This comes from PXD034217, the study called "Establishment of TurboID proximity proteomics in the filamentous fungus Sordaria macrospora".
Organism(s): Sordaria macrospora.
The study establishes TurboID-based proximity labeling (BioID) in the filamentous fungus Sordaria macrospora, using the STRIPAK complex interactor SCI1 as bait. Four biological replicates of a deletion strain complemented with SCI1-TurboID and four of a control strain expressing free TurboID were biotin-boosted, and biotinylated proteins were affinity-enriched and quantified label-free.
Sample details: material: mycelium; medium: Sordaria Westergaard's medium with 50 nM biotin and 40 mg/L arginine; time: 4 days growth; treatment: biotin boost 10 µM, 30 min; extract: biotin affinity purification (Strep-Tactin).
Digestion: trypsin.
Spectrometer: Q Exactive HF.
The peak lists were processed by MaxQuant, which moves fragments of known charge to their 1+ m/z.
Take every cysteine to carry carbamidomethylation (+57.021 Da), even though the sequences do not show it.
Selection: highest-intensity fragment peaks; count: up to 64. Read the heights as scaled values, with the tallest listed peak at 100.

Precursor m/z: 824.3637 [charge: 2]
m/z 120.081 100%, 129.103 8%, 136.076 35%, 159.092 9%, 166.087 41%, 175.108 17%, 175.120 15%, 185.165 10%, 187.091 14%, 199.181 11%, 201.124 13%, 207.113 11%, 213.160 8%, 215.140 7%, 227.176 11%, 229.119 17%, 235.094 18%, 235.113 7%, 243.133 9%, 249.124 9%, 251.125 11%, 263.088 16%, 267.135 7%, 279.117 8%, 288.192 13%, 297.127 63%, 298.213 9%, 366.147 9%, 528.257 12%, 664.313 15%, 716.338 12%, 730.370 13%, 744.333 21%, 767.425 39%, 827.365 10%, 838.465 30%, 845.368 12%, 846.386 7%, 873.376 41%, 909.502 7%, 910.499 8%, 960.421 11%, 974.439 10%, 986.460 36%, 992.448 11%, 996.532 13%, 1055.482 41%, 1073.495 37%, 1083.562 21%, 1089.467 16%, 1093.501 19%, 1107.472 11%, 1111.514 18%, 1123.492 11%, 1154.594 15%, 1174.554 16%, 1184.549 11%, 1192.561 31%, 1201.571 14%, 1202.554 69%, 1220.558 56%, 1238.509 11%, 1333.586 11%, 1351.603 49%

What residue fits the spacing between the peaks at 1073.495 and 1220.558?
Spacing 147.063 -> phenylalanine (F), residue mass 147.068.

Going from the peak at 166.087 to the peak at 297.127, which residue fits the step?
The gap is 131.040, which matches methionine (M), residue mass 131.040.

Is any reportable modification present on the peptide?
None to report.

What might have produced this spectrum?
{"LDYGTGHELSFMMF": "99%"}

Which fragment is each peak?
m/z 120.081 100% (imm F), 129.103 8% (?), 136.076 35% (imm Y), 159.092 9% (?), 166.087 41% (y1), 175.108 17% (?), 175.120 15% (?), 185.165 10% (?), 187.091 14% (?), 199.181 11% (?), 201.124 13% (a2), 207.113 11% (?), 213.160 8% (?), 215.140 7% (int. EL-CO), 227.176 11% (?), 229.119 17% (b2), 235.094 18% (int. MM-CO), 235.113 7% (?), 243.133 9% (int. EL), 249.124 9% (?), 251.125 11% (?), 263.088 16% (int. MM), 267.135 7% (?), 279.117 8% (y2-H2O), 288.192 13% (?), 297.127 63% (y2), 298.213 9% (?), 366.147 9% (int. SFM), 528.257 12% (?), 664.313 15% (?), 716.338 12% (a7), 730.370 13% (?), 744.333 21% (b7), 767.425 39% (?), 827.365 10% (?), 838.465 30% (?), 845.368 12% (?), 846.386 7% (?), 873.376 41% (b8), 909.502 7% (?), 910.499 8% (?), 960.421 11% (?), 974.439 10% (?), 986.460 36% (b9), 992.448 11% (?), 996.532 13% (?), 1055.482 41% (b10-H2O), 1073.495 37% (b10), 1083.562 21% (?), 1089.467 16% (?), 1093.501 19% (?), 1107.472 11% (?), 1111.514 18% (?), 1123.492 11% (?), 1154.594 15% (?), 1174.554 16% (?), 1184.549 11% (?), 1192.561 31% (a11), 1201.571 14% (?), 1202.554 69% (b11-H2O), 1220.558 56% (b11), 1238.509 11% (?), 1333.586 11% (b12-H2O), 1351.603 49% (b12)

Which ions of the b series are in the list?
b2, b7, b8, b9, b10, b11 and b12.

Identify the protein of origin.
Serine/threonine-protein phosphatase 2A activator (SMACR_03446, A0A8S8ZVF7), residues 291 to 304.